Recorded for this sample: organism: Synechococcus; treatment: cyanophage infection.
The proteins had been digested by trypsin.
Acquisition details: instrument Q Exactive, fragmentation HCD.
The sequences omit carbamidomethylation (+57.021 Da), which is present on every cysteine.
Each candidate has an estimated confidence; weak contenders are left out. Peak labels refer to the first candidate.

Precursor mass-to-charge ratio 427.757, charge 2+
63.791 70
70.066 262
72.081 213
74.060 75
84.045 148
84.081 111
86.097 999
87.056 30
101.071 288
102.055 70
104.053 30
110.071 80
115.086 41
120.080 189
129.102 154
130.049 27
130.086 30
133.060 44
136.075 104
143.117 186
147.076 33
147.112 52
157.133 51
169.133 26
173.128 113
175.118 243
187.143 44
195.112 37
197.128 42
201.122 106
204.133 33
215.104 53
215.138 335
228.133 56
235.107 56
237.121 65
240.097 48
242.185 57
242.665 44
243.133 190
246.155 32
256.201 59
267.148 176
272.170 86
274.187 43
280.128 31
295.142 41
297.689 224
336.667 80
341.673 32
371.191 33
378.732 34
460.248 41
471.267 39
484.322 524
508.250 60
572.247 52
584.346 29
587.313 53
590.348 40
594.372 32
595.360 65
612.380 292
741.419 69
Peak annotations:
86.10  immonium L/I
484.32  y4
215.14  a2
612.38  y5
101.07  immonium Q
70.07  immonium P
175.12  y1
72.08  immonium V
243.13  b2
84.05  immonium E-H2O
102.06  immonium E
741.42  y6
595.36  y5-NH3
242.67  y4^2+
274.19  y2
371.19  b3
Match: LEQPLVR [very strong, 99%]
Mods: none
Formula: C38H67N11O11
Share of listed intensity explained: 55%
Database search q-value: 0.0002
Precursor neutral mass: 853.499 Da
Order taken from the database: P4-L5